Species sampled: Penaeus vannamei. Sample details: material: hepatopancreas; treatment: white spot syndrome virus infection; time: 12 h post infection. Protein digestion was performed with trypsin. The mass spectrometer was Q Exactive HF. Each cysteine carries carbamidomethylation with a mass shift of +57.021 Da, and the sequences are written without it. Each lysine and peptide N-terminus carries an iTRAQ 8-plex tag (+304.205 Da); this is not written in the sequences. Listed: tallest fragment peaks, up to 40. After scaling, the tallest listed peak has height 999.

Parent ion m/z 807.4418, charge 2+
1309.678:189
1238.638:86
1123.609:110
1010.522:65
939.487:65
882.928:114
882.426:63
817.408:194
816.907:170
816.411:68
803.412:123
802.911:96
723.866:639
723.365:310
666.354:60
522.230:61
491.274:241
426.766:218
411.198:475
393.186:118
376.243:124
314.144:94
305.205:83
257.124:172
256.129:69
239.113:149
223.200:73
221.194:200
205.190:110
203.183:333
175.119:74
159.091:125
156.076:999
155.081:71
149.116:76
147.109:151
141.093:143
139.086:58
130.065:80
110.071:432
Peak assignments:
- 175.119: y1 +R
- 939.487: y8
- 1010.522: y9 +A
- 1123.609: y10 +L
- 1238.638: y11 +D
- 491.274: b2 +AD
- 723.365: y6-NH3
Sequence: ADLAAQYTTLSR
Certainty: 0.90
Mods: only the fixed ones | Molecular formula: C63[13C]7H116N19[15N]O23 | Precursor error: -2.3 ppm | Share of listed intensity explained: 13% | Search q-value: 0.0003 | Source protein: Sulfatase N-terminal domain-containing protein (C7M84_000179, A0A423TX87) | Position in protein: 244-255